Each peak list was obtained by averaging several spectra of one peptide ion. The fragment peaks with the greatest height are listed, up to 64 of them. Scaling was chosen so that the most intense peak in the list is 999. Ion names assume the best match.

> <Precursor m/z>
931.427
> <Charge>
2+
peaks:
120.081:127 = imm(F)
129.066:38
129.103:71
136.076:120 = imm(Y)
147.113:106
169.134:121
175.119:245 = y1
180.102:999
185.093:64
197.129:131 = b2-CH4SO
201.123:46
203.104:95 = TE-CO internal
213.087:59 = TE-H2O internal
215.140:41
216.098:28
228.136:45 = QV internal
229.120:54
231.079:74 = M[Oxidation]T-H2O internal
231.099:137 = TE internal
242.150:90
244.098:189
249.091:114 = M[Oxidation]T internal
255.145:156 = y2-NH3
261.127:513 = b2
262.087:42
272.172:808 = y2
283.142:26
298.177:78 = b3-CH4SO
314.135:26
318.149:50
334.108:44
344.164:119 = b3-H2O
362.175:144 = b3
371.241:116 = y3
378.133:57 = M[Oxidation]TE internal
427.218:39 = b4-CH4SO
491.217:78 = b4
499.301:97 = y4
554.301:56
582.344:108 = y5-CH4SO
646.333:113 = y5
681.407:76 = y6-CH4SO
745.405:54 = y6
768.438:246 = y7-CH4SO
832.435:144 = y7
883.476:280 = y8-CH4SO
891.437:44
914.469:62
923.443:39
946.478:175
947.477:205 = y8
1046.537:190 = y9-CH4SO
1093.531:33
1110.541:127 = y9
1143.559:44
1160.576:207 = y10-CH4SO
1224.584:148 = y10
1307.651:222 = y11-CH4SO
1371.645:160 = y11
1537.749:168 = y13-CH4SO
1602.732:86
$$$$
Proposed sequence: LM[Oxidation]TEFNYN[Deamidated]SVM[Oxidation]QVPR
Confidence in the match: 0.95
Alternatives: n/a
Modifications: oxidation on M2, deamidation on N8 and oxidation on M11 | Chemical formula: C80H124N20O27S2 | Monoisotopic mass: 1860.8386 Da | Share of listed intensity explained: 69%

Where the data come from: organism=Escherichia coli. Fragmentation was carried out by HCD.